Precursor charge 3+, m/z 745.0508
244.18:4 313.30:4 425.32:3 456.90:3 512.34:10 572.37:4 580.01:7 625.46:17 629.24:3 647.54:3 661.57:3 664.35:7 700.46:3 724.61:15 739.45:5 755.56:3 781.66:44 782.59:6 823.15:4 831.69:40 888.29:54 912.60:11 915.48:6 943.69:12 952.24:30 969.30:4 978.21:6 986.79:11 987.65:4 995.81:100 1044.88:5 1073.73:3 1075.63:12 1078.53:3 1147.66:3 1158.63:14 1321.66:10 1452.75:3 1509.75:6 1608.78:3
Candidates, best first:
1. SGVSQLVDRTDYMGVLSHLR - confident, 99%
Modified residues: none
Formula: C95H157N29O31S
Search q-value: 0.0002
Measured neutral mass: 2232.131 Da
Order not fixed by the main ion series: G2-V3, V7-D11, H18-R20
Identified fragments:
- y3+, 425.32
- y4+, 512.34
- y5+, 625.46
- y7+, 781.66
- y8+, 912.60
- y8++, 456.90
- y9+, 1075.63
- y14++, 831.69
- y15++, 888.29
- y16++, 952.24
- y17++, 995.81
- y17+++, 664.35
- y19++, 1073.73
- b3+, 244.18
- b6+, 572.37
- b11+, 1158.63
- b11++, 580.01
- b12+, 1321.66
- b12++, 661.57
- b13+, 1452.75
- b14+, 1509.75
- b14++, 755.56
- b15+, 1608.78
- y16-NH3++, 943.69
- y17-H2O++, 986.79
- y12++ or y6+, 724.61
- y7+ isotope, 782.59

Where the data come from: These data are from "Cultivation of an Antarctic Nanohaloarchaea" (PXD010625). Sample conditions: run type: fraction series; organism: Candidatus Nanohaloarchaeum antarcticus with Halorubrum lacusprofundi (enrichment co-culture); material: cells (whole cell protein extract); extract: SDS-PAGE gel slice, in-gel trypsin digest; fraction: gel slice 52-95 kDa. For digestion, trypsin was used. The measurements were made on Orbitrap Fusion Lumos. Fragments were measured at unit resolution, so match them within 0.5 m/z.